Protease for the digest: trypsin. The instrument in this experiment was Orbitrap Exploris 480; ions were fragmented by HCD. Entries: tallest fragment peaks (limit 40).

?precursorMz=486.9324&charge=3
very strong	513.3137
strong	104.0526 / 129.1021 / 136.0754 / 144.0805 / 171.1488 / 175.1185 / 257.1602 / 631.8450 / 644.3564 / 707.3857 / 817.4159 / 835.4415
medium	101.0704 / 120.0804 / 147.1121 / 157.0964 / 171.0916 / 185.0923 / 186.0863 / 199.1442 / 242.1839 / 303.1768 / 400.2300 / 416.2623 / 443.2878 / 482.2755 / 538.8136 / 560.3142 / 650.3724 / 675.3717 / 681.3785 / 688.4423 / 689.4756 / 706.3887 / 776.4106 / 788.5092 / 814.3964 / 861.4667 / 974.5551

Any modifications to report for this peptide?
No, nothing to report.

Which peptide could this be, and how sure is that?
EAANVPNIHLPQR
Confidence: firm, 99%

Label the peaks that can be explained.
{"101.07": "imm. Q", "175.12": "y1", "257.16": "y4^2", "303.18": "y2", "400.23": "y3", "513.31": "y4", "650.37": "y5", "974.56": "y8"}